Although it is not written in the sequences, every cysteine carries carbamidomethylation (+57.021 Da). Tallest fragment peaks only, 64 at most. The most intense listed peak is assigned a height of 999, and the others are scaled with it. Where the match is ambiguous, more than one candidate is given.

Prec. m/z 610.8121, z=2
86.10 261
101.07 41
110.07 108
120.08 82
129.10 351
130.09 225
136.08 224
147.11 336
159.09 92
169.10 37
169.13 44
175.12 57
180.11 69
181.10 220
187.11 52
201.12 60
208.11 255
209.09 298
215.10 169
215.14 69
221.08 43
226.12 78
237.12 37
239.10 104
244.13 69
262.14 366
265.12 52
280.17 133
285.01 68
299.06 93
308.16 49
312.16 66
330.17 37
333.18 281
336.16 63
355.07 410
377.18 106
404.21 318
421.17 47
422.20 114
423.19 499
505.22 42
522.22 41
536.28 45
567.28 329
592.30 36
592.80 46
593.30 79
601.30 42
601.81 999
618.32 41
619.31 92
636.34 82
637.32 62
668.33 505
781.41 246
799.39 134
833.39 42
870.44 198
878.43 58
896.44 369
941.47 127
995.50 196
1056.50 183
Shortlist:
* QPVDLTYAADK	0.99
Modified residues: none
Monoisotopic mass: 1219.6085 Da
Mass error: +1.0 ppm
Cleavages seen: 9 of 10
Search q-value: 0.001
Observed mass: 1219.610 Da
Peptide ends: one end was not made by the enzyme
Fragment annotation:
m/z 601.81: p-18(2+)
m/z 668.33: y6
m/z 423.19: b4-17
m/z 896.44: y8
m/z 262.14: y2
m/z 129.10: y1-18
m/z 147.11: y1
m/z 567.28: y5
m/z 404.21: y4
m/z 209.09: b2-17
m/z 333.18: y3
m/z 86.10: immonium L/I
m/z 208.11: b2-18
m/z 781.41: y7
m/z 130.09: y1-17
m/z 136.08: immonium Y
m/z 870.44: b8-18
m/z 995.50: y9
m/z 1056.50: b10-18
m/z 215.10: int(VD)
m/z 799.39: b7-18
m/z 941.47: b9-18
m/z 422.20: b4-18
m/z 636.34: b6-18
m/z 226.12: b2
m/z 244.13: y2-18
m/z 215.14: int(LT)
m/z 312.16: int(PVD)
m/z 336.16: int(TYA)
m/z 637.32: b6-17
m/z 878.43: y8-18
m/z 187.11: int(VD-28)
m/z 265.12: int(TY)
m/z 308.16: b3-17
m/z 421.17: int(YAAD)
m/z 536.28: b5-17
m/z 101.07: a1
m/z 237.12: int(TY-28)
m/z 330.17: int(DLT)

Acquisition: Source species: Segatella baroniae B14. Digestion was done with trypsin. Setup: Q Exactive HF, HCD.